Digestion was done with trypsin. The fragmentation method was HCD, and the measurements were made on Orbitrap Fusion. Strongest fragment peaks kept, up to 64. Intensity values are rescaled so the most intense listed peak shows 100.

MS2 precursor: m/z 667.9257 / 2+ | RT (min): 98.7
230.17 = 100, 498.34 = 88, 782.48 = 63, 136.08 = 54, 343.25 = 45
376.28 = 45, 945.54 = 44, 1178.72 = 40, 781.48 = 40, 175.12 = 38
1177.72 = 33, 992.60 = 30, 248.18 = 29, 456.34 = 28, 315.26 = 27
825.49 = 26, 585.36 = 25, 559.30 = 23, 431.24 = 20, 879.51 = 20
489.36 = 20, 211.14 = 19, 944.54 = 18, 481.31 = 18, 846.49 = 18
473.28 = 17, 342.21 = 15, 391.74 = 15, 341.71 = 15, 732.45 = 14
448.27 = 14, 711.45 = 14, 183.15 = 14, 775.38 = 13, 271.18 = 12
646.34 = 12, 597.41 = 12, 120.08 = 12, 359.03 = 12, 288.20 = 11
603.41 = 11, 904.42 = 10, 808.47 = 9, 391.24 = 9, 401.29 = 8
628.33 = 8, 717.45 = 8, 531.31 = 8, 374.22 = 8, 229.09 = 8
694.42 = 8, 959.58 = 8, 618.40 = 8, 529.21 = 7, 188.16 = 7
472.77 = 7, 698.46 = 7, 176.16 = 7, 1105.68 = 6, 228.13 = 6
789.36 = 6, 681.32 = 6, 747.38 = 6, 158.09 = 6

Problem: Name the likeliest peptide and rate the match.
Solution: [+229.1629]-LLFENLK[+229.1629]
Match confidence: firm
Competing matches: nothing close

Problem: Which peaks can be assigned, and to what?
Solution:
120.08  imm. F
230.17  whole tag
315.26  a1
343.25  b1
376.28  y1
456.34  b2
489.36  y2
603.41  b3
732.45  b4
846.49  b5
879.51  y5
959.58  b6
992.60  y6

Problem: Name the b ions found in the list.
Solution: b1, b2, b3, b4, b5 and b6.

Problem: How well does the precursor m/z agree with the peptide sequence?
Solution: That is an error of -0.5 ppm, since the calculated m/z is 667.9260.

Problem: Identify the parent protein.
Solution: Uncharacterized protein, isoform A (alphalike, A0A0B4LG94), residues 536 to 542.